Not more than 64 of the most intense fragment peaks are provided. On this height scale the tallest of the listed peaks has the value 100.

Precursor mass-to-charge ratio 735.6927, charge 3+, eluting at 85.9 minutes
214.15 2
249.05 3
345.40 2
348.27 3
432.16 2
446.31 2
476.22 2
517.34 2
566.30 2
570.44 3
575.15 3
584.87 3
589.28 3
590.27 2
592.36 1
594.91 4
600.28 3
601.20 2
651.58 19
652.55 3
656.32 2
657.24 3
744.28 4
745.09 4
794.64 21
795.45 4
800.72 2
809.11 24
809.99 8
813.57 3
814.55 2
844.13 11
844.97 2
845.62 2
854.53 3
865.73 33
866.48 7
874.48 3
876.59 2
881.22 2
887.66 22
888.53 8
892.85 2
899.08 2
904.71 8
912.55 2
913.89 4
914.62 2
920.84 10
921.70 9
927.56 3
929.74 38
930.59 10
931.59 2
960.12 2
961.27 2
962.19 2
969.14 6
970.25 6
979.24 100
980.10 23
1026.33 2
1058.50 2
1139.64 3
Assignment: TM[+15.9949]VQLEADLGRTPSDEEVAK
Confidence in the match: 99%
Other contenders: none
Modifications: oxidation on M2 | Theoretical neutral mass: 2204.0631 Da | Precursor error: -3.1 ppm | Intensity explained: 52% | Bond coverage: 9 of 19 | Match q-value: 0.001 | Protein's organism: Bdellovibrio bacteriovorus | Neutral mass: 2204.056 Da | Order not shown by the fragments: T1-M2, A7-D8, G10-T12, P13-D15, E16-K20
Annotated peaks:
| m/z | ion |
|---|---|
| 249.05 | b2 |
| 348.27 | b3 |
| 575.15 | y5 |
| 589.28 | b5 |
| 594.91 | y11 2+ |
| 651.58 | y12 2+ |
| 744.28 | y14 2+ |
| 809.11 | y15 2+ |
| 865.73 | y16 2+ |
| 874.48 | y8 |
| 920.84 | y17-H2O 2+ or y17-NH3 2+ |
| 929.74 | y17 2+ |
| 979.24 | y18 2+ |

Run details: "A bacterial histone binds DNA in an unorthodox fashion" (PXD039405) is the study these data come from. The sample: organism: Bdellovibrio bacteriovorus; material: cells; extract: sucrose gradient top fraction (soluble cytosolic proteins); method: LTQ Orbitrap Velos, CID, 120 min stepped gradient. Protease used: trypsin. The fragmentation method was CID. Low-resolution MS/MS; allow 0.5 m/z on fragment masses.